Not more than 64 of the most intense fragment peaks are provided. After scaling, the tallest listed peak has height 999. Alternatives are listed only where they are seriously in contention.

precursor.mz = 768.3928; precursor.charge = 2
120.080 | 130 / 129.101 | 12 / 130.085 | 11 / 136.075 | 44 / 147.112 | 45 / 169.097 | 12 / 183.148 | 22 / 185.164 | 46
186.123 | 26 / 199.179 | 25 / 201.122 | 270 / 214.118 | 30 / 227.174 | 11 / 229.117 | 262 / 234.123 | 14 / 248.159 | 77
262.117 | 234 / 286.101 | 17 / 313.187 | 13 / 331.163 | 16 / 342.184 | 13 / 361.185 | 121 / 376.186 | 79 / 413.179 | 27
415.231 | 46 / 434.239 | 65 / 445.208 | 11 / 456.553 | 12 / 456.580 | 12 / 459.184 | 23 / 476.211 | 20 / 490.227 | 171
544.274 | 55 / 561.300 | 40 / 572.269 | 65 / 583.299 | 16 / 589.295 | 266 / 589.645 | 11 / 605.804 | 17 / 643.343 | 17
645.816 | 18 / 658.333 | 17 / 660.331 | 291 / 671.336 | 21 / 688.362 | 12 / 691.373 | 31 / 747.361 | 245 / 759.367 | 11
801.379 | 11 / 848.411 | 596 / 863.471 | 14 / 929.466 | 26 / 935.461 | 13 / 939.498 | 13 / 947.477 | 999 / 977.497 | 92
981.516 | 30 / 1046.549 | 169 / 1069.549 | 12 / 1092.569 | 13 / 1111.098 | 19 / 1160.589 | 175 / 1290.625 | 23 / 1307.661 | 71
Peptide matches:
- DIFNVVTSPEWTK	firm
Modified residues: none
Formula: C71H106N16O22
Error: +2.8 ppm
Intensity explained: 86%
Observed mass: 1534.771 Da
Specificity: one end was not made by the enzyme
Residues the ladder does not order: D1-I2, P9-E10
Labelled peaks:
y8 947.477
y7 848.411
y5 660.331
a2 201.122
b5 589.295
b2 229.117
y6 747.361
FN internal 262.117
y10 1160.589
b4 490.227
y9 1046.549
F immonium 120.080
FNV internal 361.185
b3 376.186
y2 248.159
y11 1307.661
y3 434.239
b5-NH3 572.269
y1 147.112
a5 561.300
NV internal 214.118
PEW internal 413.179
NV-CO internal 186.123
y8-H2O 929.466
y11-NH3 1290.625
b6-NH3 671.336
y11-NH3++ 645.816
FN-CO internal 234.123
NVV internal 313.187
b6 688.362
y1-H2O 129.101
y1-NH3 130.085

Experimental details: The sample analysed here came from Arabidopsis thaliana. Sample conditions: strain: Col-0; extract: anti-YFP co-immunoprecipitate. The proteins underwent trypsin digestion. The peptides were measured on Q Exactive. Charge deconvolution was applied to those fragments whose charge was readable.